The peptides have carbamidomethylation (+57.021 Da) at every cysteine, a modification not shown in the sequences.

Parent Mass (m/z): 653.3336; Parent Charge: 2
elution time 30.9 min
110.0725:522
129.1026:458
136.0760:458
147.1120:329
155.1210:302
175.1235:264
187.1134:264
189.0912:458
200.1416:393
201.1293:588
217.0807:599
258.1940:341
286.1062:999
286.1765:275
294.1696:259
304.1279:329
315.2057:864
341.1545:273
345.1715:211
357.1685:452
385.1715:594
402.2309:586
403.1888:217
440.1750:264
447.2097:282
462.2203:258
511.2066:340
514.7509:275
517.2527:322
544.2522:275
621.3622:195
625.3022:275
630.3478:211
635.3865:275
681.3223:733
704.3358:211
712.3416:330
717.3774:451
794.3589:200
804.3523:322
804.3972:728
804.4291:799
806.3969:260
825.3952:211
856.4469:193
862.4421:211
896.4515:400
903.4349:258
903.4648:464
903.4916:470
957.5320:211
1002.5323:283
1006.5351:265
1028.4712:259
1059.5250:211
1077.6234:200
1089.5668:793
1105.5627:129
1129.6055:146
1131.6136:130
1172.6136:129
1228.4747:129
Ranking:
1. SESVVSSLDSPAK - almost certain
PTMs: none
Formula: C54H92N14O23
Calculated mass: 1304.6460 Da
Share of listed intensity explained: 37%
Backbone bonds with an ion: 10 of 12
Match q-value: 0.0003
Order taken from the database: S1-E2, P11-A12
Matched peaks:
129.10 → y(1)-H2O
147.11 → y(1)
217.08 → b(2)
286.11 → b(3)-H2O
286.18 → int(SVV)
315.21 → y(3)
385.17 → b(4)-H2O
402.23 → y(4)
403.19 → b(4)
517.25 → y(5)
630.35 → y(6)
717.38 → y(7)
804.40 → y(8)
903.49 → y(9)
1002.53 → y(10)
1089.57 → y(11)

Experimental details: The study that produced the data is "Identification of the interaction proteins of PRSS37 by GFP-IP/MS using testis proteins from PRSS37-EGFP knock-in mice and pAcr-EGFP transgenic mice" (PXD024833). Sample organism: Mus musculus. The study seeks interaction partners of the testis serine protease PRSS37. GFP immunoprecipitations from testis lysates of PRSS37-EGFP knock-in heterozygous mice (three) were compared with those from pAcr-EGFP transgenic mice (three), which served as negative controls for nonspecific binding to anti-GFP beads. Peptides were generated by digestion with trypsin. The instrument in this experiment was TripleTOF 5600.